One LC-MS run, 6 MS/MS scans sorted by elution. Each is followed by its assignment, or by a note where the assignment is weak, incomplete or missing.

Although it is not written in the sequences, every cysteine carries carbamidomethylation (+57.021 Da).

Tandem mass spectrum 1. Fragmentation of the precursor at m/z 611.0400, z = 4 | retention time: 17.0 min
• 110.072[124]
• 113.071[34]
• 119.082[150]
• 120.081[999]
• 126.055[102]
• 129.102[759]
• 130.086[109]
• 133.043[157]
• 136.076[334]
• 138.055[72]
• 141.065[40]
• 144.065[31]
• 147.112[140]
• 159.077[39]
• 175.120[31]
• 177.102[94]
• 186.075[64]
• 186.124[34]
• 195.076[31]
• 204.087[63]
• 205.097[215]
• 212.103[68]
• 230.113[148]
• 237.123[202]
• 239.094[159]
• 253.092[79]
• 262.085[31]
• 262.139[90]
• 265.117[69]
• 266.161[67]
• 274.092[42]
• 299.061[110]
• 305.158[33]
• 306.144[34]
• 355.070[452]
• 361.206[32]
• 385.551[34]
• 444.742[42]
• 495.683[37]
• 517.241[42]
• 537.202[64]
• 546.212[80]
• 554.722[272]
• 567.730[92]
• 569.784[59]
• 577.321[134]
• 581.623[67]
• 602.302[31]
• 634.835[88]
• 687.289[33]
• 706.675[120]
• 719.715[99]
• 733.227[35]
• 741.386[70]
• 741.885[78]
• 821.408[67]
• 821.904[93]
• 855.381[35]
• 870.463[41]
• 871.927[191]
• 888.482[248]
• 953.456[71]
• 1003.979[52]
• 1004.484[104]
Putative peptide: FGTQTYTCNVDHKPSNTKVDK via the M+1 peak
Reliability: toss-up, 45%
Alternatives: FGTQ(deam)TYTCNVDHKPSNTKVDK (toss-up, 45%)
The extra dalton could be deamidation or an isotope peak.
Measured neutral mass: 2440.131 Da (M+1 peak)
Marked peaks (best match): [(110.072, "Imm-H"), (120.081, "Imm-F"), (129.102, "y1-H2O"), (130.086, "y1-NH3"), (133.043, "Imm-C(cam)"), (136.076, "Imm-Y"), (141.065, "GT-H2O internal"), (147.112, "y1"), (159.077, "GT internal"), (177.102, "a2"), (205.097, "b2"), (212.103, "TQ-H2O internal"), (230.113, "TQ internal"), (237.123, "TY-CO internal"), (253.092, "DH internal"), (262.085, "TC internal"), (262.139, "y2"), (265.117, "TY internal"), (266.161, "HK internal"), (306.144, "b3"), (361.206, "y3"), (444.742, "y8²⁺"), (517.241, "b5-H2O"), (577.321, "y10²⁺"), (581.623, "y15³⁺"), (634.835, "y11²⁺"), (741.386, "y13²⁺"), (741.885, "y13²⁺ 13C"), (821.408, "y14²⁺"), (821.904, "y14²⁺ 13C"), (870.463, "y8-H2O"), (871.927, "y15²⁺"), (888.482, "y8"), (953.456, "y16²⁺"), (1003.979, "y17²⁺"), (1004.484, "y17²⁺ 13C")]

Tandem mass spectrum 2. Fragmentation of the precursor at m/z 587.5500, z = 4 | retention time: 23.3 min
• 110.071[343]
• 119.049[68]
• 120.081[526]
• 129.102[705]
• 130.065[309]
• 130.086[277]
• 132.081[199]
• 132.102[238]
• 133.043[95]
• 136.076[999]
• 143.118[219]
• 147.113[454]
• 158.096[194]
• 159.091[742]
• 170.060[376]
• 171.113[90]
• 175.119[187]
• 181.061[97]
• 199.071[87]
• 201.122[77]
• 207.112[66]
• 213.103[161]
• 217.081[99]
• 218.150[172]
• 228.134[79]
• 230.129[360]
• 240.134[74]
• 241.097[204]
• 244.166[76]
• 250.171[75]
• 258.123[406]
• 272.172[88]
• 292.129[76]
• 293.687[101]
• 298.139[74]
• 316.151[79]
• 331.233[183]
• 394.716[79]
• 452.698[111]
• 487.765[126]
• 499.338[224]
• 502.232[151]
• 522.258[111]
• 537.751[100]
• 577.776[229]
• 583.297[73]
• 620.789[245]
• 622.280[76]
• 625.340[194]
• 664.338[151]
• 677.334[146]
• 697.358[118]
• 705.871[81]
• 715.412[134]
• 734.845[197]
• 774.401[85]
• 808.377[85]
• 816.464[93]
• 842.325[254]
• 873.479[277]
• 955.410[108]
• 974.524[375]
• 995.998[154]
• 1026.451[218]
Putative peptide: WAVSEVQHHDAITGTESPKVR
Reliability: near certain, 99%
Alternatives: -
Calculated mass: 2346.1717 Da | Measured neutral mass: 2346.171 Da
Marked peaks: [(110.071, "Imm-H"), (159.091, "Imm-W"), (175.119, "y1"), (230.129, "a2"), (250.171, "y4²⁺"), (258.123, "b2"), (293.687, "y5²⁺"), (298.139, "VSE-H2O internal"), (316.151, "VSE internal"), (487.765, "y9²⁺"), (499.338, "y4"), (537.751, "b9²⁺"), (583.297, "prec-NH3⁴⁺"), (622.280, "b11-NH3²⁺"), (664.338, "y18³⁺"), (697.358, "y19³⁺"), (705.871, "y13²⁺"), (715.412, "y6"), (774.401, "y14²⁺"), (808.377, "b15-NH3²⁺"), (816.464, "y7"), (873.479, "y8"), (974.524, "y9"), (995.998, "y18²⁺")]

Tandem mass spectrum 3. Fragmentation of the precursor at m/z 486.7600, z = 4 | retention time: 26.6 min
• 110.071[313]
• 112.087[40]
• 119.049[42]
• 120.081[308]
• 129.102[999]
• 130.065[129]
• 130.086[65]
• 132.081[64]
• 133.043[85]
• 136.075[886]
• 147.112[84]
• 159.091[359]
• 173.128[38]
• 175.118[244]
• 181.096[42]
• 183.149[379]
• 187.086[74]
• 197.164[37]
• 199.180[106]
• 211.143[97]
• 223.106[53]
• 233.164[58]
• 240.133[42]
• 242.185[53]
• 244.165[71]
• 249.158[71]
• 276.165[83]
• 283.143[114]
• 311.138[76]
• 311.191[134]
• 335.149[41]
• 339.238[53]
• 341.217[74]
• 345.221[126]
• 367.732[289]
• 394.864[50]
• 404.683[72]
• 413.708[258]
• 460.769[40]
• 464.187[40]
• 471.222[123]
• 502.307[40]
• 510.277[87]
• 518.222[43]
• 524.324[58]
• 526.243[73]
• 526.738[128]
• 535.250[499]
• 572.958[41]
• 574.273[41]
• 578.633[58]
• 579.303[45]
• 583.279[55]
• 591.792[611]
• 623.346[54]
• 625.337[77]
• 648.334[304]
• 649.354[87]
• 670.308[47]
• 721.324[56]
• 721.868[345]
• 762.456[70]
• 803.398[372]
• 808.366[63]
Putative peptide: PLKYFIIQDRCPHTR
Reliability: very likely, 90%
Alternatives: -
Calculated mass: 1943.0200 Da | Measured neutral mass: 1943.011 Da
Marked peaks: [(110.071, "Imm-H"), (112.087, "Imm-R-NH3"), (120.081, "Imm-F"), (133.043, "Imm-C(cam)"), (136.075, "Imm-Y"), (175.118, "y1"), (183.149, "a2"), (211.143, "b2"), (242.185, "LK internal"), (276.165, "y2"), (283.143, "YF-CO internal"), (311.138, "YF internal"), (339.238, "b3"), (394.864, "y9³⁺"), (413.708, "y6²⁺"), (471.222, "y7²⁺"), (510.277, "y4"), (526.243, "y8-H2O²⁺"), (526.738, "y8-NH3²⁺"), (535.250, "y8²⁺"), (578.633, "y13³⁺"), (583.279, "y9-NH3²⁺"), (591.792, "y9²⁺"), (648.334, "y10²⁺"), (670.308, "y5"), (721.868, "y11²⁺"), (762.456, "b6"), (803.398, "y12²⁺")]

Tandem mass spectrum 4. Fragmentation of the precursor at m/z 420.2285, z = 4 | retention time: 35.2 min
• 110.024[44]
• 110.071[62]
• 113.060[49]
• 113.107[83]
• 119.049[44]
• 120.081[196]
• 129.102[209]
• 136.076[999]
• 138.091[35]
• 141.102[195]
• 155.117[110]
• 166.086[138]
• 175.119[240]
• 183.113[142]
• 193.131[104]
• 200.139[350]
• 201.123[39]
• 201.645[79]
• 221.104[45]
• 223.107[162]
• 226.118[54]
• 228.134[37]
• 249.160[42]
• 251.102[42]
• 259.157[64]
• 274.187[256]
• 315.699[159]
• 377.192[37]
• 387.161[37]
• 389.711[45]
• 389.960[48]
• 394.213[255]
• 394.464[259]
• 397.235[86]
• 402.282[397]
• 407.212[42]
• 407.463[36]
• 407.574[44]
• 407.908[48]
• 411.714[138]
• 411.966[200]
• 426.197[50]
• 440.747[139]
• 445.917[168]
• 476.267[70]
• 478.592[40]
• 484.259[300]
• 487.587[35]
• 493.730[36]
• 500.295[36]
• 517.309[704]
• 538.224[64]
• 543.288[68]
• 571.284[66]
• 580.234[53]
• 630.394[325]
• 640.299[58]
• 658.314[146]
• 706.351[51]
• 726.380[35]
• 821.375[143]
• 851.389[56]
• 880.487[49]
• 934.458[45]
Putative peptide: NLN(deam)DRLASYLDKVR
Reliability: likely, 75%
Alternatives: N(deam)LNDRLASYLDKVR (long shot, 25%)
The site of the modification is ambiguous.
Measured neutral mass: 1676.885 Da
Marked peaks (best match): [(136.076, "Imm-Y"), (175.119, "y1"), (193.131, "y3-NH3²⁺"), (200.139, "a2"), (201.645, "y3²⁺"), (223.107, "SY-CO internal"), (228.134, "b2"), (251.102, "SY internal"), (259.157, "y4²⁺"), (274.187, "y2"), (315.699, "y5²⁺"), (387.161, "N(deam)DR internal"), (397.235, "y6²⁺"), (402.282, "y3"), (407.574, "y10³⁺"), (407.908, "y10³⁺ 13C"), (440.747, "y7²⁺"), (445.917, "y11³⁺"), (476.267, "y8²⁺"), (484.259, "y12³⁺"), (517.309, "y4"), (630.394, "y5"), (880.487, "y7")]

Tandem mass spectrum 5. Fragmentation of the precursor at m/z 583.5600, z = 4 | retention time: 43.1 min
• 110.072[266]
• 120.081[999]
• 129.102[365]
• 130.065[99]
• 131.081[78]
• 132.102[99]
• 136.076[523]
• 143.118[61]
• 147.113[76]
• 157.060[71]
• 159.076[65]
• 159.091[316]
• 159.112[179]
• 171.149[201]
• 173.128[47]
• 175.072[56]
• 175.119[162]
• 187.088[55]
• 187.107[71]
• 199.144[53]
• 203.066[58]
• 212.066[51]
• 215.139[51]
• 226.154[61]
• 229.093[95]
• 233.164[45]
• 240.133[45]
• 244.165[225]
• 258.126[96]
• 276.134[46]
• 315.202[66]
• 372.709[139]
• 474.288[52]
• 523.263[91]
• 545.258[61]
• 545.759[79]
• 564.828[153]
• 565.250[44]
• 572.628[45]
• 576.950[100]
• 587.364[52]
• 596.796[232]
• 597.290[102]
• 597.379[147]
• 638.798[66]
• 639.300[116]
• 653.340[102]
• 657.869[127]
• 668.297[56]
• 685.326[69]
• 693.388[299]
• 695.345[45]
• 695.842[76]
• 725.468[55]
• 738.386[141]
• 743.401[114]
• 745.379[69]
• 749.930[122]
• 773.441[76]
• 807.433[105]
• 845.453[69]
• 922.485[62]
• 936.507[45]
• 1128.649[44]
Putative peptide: SDPDKVTIGLLFWDGRGEGLR
Reliability: very likely, 90%
Alternatives: -
Calculated mass: 2330.2019 Da | Measured neutral mass: 2330.211 Da
Marked peaks: [(120.081, "Imm-F"), (159.091, "Imm-W"), (175.072, "a2"), (175.119, "y1"), (203.066, "b2"), (372.709, "y7²⁺"), (523.263, "y9²⁺"), (596.796, "y10²⁺"), (653.340, "y11²⁺"), (738.386, "y13²⁺"), (845.453, "y15²⁺")]

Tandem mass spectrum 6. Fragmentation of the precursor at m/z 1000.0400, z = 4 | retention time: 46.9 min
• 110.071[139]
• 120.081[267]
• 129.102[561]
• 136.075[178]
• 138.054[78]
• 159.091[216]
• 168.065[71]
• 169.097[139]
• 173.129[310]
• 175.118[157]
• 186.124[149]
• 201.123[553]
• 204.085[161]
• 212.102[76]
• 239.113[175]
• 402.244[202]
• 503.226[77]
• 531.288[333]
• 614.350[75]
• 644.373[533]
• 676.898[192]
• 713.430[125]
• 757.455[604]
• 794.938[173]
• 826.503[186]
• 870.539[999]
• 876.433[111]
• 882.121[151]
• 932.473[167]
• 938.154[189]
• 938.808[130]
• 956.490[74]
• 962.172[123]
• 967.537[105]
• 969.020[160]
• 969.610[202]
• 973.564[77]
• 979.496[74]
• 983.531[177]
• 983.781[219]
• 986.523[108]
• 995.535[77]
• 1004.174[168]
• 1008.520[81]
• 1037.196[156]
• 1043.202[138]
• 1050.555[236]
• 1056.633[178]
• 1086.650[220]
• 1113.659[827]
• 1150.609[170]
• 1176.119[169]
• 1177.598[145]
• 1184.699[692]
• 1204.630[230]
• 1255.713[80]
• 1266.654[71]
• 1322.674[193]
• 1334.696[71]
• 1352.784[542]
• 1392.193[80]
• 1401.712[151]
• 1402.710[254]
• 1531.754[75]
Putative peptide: SLLGKDVLFLKDCVGPEVEKACANPAAGSVILLENLR via the M+1 peak
Reliability: very likely, 90%
Alternatives: -
Calculated mass: 3995.1224 Da | Measured neutral mass: 3996.131 Da (M+1 peak)
Marked peaks: [(120.081, "Imm-F"), (169.097, "PA internal"), (173.129, "a2"), (175.118, "y1"), (186.124, "GK internal"), (201.123, "b2"), (212.102, "NP internal"), (402.244, "y3"), (503.226, "KDCV internal"), (531.288, "y4"), (614.350, "b6"), (644.373, "y5"), (676.898, "y13²⁺"), (757.455, "y6"), (794.938, "b14²⁺"), (826.503, "b8"), (870.539, "y7"), (882.121, "b24³⁺"), (938.154, "b26³⁺"), (969.610, "y8"), (973.564, "b9"), (995.535, "prec-NH3⁴⁺"), (1008.520, "y28³⁺"), (1050.555, "b19²⁺"), (1056.633, "y9"), (1086.650, "b10"), (1113.659, "y10"), (1176.119, "y22²⁺"), (1184.699, "y11"), (1204.630, "y23²⁺"), (1322.674, "b24²⁺"), (1352.784, "y13")]

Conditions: Taxon: Homo sapiens. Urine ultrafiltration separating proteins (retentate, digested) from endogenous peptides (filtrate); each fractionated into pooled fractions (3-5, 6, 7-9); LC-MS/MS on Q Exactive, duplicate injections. Sample details: material: urine; clinical group: healthy; extract: protein fraction (ultrafiltration retentate, digested); fraction: fraction 7-9; method: LC-MS/MS, Q Exactive. For these spectra the fragmentation method was HCD.